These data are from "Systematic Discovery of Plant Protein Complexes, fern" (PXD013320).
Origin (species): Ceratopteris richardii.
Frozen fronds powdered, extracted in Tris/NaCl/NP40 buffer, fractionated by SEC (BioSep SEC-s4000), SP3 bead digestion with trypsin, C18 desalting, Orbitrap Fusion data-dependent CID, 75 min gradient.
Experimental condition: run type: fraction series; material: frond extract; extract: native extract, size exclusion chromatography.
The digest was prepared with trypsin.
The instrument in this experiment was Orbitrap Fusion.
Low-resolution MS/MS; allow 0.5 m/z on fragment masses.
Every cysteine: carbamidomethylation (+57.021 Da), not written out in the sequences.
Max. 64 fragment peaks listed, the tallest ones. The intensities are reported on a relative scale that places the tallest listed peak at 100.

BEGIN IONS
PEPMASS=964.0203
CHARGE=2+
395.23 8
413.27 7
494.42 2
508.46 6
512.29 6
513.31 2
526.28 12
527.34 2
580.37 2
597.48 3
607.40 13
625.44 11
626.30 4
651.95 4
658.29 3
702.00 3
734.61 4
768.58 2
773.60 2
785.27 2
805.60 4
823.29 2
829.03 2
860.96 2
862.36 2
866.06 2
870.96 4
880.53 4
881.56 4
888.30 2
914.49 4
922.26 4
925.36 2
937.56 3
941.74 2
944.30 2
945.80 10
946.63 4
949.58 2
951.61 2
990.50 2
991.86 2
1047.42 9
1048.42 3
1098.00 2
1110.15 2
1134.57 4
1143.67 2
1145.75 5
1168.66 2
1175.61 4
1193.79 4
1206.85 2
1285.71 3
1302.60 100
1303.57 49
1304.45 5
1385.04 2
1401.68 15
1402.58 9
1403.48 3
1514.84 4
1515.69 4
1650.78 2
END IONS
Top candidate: SVLIIVPASGNAAAENAAMK [probable, 90%]
Modified residues: none | Molecular formula: C83H143N23O27S | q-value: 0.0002 | Stretches of unproven order: S1-V2, P7-A8, N11-A13, A14-K20
Matched peaks:
  990.50 y(10)
  1047.42 y(11)
  1134.57 y(12)
  1302.60 y(14)
  651.95 y(14)^2+
  1401.68 y(15)
  1514.84 y(16)
  870.96 y(18)^2+
  413.27 b(4)
  526.28 b(5)
  625.44 b(6)
  880.53 b(9)
  937.56 b(10)
  1193.79 b(13)
  1285.71 y(14)-NH3
  395.23 b(4)-H2O
  508.46 b(5)-H2O
  607.40 b(6)-H2O
  1175.61 b(13)-H2O
  597.48 a(6)
  527.34 b(5) M+1
  626.30 b(6) M+1
  1048.42 y(11) M+1
  1303.57 y(14) M+1
  1402.58 y(15) M+1
  1515.69 y(16) M+1